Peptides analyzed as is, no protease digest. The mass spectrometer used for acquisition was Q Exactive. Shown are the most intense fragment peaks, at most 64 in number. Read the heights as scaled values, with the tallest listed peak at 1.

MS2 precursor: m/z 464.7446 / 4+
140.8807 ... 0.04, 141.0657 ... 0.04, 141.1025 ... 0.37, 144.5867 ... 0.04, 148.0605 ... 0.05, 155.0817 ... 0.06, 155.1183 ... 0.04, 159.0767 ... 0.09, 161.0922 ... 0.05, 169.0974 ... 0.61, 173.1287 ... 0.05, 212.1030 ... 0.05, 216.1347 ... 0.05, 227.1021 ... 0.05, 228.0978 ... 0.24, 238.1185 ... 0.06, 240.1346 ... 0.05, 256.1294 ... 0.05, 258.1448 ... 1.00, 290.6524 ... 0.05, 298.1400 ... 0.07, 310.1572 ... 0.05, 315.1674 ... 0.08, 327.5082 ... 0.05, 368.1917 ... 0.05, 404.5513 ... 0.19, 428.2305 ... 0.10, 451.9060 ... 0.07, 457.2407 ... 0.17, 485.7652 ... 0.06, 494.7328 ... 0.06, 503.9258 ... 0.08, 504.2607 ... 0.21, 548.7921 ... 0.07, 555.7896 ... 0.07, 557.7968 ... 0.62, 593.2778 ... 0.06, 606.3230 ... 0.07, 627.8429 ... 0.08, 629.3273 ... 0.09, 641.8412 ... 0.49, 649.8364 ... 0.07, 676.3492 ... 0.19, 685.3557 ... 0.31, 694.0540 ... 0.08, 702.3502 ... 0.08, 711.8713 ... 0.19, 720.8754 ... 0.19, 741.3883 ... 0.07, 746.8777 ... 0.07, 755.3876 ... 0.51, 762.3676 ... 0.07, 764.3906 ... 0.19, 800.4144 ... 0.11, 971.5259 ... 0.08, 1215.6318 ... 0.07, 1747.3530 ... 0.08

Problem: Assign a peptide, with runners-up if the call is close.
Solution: KADKADKAAASGPASASAPAA, probability 99%

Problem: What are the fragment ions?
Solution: y(3) 258.14; b(12)++ 557.80; internal PA 169.10; b(17)-H2O++ 755.39; b(14)++ 641.84; internal PA-CO 141.10; b(15)++ 685.36; b(15)-H2O++ 676.35; b(16)-H2O++ 711.87; b(13)+++ 404.55; b(17)++ 764.39; b(16)++ 720.88; b(15)+++ 457.24; b(14)+++ 428.23; internal AS 159.08; b(6) 629.33; b(3) 315.17; b(12)-H2O++ 548.79; b(13)++ 606.32; b(3)-NH3 298.14; b(10)++ 485.77; internal GP 155.08; internal PAS-H2O 238.12; internal PAS 256.13; y(3)-H2O 240.13; y(2) 161.09; internal AS-H2O 141.07

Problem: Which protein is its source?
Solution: Integral membrane protein 2C (Itm2c, Q91VK4, Mus musculus), residues 14 to 34.